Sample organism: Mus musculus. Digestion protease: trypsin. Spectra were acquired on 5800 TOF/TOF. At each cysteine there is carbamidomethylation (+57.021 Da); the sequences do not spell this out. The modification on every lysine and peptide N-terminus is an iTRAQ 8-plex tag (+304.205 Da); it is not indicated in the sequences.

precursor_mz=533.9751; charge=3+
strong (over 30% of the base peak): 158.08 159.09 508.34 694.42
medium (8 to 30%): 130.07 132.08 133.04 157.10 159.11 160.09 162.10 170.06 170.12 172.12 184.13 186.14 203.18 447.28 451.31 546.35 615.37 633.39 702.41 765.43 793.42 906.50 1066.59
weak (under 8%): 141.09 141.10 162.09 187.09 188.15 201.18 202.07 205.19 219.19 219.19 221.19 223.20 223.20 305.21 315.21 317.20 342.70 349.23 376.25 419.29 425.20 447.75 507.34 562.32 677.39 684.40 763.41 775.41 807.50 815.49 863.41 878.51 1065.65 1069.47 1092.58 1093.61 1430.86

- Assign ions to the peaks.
  451.31 y1 +K, 508.34 y2 +G, 694.42 y3 +W, 807.50 y4 +L, 376.25 b1 +A, 447.28 b2 +A, 546.35 b3 +V, 633.39 b4 +S, 793.42 b5 +C, 906.50 b6 +L, 1092.58 b7 +W, 677.39 y3-NH3, 615.37 b4-H2O, 775.41 b5-H2O, 419.29 a2, 878.51 a6, 133.04 imm. C(cam), 159.09 imm. W, 305.21 intact tag

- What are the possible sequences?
  AAVSCLWGK
Reliability: very high
Also possible: n/a

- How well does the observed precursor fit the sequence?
  Expected m/z 533.9761; deviation -1.8 ppm.